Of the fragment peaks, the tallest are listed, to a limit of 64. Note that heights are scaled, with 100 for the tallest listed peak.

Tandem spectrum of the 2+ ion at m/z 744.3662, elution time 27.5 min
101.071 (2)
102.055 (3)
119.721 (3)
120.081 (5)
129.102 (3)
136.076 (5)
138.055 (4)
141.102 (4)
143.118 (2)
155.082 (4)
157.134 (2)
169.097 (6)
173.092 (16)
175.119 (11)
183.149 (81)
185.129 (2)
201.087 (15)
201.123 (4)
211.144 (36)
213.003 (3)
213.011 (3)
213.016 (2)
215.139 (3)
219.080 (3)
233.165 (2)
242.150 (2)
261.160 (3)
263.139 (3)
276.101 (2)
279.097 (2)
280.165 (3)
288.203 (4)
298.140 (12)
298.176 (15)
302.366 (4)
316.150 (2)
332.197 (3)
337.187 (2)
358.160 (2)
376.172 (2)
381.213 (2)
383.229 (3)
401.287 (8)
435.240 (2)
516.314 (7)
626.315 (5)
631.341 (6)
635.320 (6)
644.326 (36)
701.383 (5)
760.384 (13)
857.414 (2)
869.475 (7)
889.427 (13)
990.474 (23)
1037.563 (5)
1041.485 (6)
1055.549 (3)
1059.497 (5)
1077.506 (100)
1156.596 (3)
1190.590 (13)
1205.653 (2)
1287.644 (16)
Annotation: 175.119 (y1) | 288.203 (y2) | 401.287 (y3) | 516.314 (y4) | 631.341 (y5) | 760.384 (y6) | 889.427 (y7) | 990.474 (y8) | 1077.506 (y9) | 1190.590 (y10) | 1287.644 (y11) | 644.326 (y11 2+) | 201.087 (b2) | 298.140 (b3) | 1059.497 (y9-H2O) | 635.320 (y11-H2O 2+) | 173.092 (a2) | 183.149 (internal PI-CO) | 201.123 (internal IS) | 211.144 (internal PI) | 280.165 (internal PIS-H2O) | 298.176 (internal PIS) | 102.055 (immonium E)
Best candidate: AEPISTEEDN(+0.98)LIR
How sure: high, 99%
Formula: C62H102N16O26 | Monoisotopic mass: 1486.7151 Da | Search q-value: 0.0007 | Neutral mass: 1486.718 Da | Order not shown by the fragments: A1-E2

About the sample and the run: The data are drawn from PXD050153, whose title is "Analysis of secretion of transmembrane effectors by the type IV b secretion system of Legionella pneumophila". Source species: Legionella pneumophila. For digestion, trypsin was used. The fragmentation method was HCD, and the measurements were made on Q Exactive.